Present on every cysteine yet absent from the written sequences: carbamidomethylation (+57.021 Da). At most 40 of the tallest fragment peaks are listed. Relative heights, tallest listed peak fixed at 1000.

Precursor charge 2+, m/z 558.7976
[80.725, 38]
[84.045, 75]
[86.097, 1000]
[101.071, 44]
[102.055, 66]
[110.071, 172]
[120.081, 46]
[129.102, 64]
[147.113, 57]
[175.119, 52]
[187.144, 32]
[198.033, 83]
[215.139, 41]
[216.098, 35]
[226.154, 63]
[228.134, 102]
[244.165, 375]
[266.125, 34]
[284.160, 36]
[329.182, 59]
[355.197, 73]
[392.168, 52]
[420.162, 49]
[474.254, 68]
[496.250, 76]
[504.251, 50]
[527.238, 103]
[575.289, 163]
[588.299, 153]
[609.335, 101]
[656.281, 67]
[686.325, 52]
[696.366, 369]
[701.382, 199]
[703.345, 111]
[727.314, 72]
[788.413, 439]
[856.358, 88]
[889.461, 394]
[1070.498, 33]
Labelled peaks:
- 84.045: immonium E-18
- 86.097: immonium L/I
- 102.055: immonium E
- 129.102: y1-18
- 147.113: y1
- 187.144: internal-LT-28
- 215.139: internal-LT
- 216.098: internal-NT
- 226.154: y2-18
- 228.134: b3
- 244.165: y2
- 329.182: b4
- 355.197: y3-18
- 474.254: y4
- 588.299: y5
- 701.382: y6
- 788.413: y7
- 889.461: y8
Interpretation: GGLTSLNTEPK (almost certain, 99%)
PTMs: none
Error: -1.4 ppm
Bond coverage: 7 of 10
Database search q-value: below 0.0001
Measured neutral mass: 1115.581 Da
Residues the ladder does not order: G1-L3, T8-E9
Likely interfering peptide: HQNFEAEIQANQSR, charge 3, m/z 557.93; its peaks: y1 175.119, b2 266.125, y4 504.251, b4 527.238, y5 575.289, b5 656.281, y6 703.345, b6 727.314, b7 856.358

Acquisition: The sample was prepared from Schistosoma mansoni. Sample conditions: material: esophageal fragment of adult worm; time: adult, 45 days after mouse infection. The peptides result from digestion with trypsin. For these measurements the instrument was Q Exactive HF.